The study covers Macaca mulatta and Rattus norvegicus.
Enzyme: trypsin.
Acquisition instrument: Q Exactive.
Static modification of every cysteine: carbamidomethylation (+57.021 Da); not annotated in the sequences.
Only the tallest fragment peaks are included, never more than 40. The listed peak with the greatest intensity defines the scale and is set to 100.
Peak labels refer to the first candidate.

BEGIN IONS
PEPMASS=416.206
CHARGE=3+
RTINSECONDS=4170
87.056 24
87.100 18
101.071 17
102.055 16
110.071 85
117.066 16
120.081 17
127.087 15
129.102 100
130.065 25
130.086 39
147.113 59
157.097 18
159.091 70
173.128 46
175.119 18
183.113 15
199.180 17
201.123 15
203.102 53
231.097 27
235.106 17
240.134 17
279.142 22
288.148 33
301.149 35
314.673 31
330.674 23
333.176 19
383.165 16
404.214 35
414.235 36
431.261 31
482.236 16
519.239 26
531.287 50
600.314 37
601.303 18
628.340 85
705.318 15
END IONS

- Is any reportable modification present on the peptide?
  Yes, this peptide carries deamidation on N7.

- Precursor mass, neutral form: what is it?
  1245.596 Da, found by subtracting 1.00728 from the m/z and multiplying the difference by 3.

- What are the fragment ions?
  101.071 imm(Q) | 102.055 imm(E) | 129.102 y1-18 | 130.086 y1-17 | 147.113 y1 | 159.091 imm(W) | 301.149 b3 | 333.176 y3 | 404.214 y4 | 414.235 b4 | 519.239 y5 | 705.318 y6

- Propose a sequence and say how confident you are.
  KGDLQWN[Deamidated]AGEK
Probability: 99%
Other possibilities: -

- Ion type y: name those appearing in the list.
  y1, y3, y4, y5 and y6.